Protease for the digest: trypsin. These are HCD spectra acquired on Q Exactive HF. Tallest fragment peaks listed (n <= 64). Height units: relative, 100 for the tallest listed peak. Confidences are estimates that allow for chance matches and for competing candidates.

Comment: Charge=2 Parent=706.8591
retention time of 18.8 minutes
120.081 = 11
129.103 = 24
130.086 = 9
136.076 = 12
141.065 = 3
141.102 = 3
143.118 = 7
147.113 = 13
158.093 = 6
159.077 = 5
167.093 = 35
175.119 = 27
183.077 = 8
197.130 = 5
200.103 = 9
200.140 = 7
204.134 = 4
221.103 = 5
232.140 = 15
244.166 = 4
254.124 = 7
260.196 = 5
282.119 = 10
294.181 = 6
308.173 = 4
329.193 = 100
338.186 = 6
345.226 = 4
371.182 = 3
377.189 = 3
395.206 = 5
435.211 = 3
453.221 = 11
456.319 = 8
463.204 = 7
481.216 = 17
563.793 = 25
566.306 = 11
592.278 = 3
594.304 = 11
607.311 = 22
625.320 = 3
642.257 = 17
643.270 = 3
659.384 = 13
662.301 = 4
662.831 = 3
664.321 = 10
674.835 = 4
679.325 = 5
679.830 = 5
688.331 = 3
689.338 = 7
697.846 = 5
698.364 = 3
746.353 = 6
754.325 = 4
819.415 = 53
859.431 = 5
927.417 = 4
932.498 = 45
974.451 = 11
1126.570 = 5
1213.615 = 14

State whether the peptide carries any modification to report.
Yes (carbamidomethylation on H4 and carbamidomethylation on C6).

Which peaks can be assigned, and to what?
y8: 819.415
y9: 932.498
y1: 175.119
y10++: 563.793
y11++: 607.311
b4: 481.216
y2: 232.140
y11: 1213.615
y7: 659.384
a4: 453.221
a5: 566.306
b5: 594.304
internal SH[Carbamidomethyl]: 282.119
b2: 200.103
b2-NH3: 183.077
b4-H2O: 463.204
internal SH[Carbamidomethyl]-CO: 254.124
y1-NH3: 158.093
y10: 1126.570
p-H2O++: 697.846
internal SH[Carbamidomethyl]L: 395.206
internal H[Carbamidomethyl]L: 308.173
y3: 345.226
b6: 754.325
y12-NH3++: 662.831

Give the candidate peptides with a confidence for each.
AQSH[Carbamidomethyl]LC[Carbamidomethyl]GGSIIGR (prob. 0.90)

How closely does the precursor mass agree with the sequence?
Theory gives m/z 706.8568; the error is then +3.3 ppm.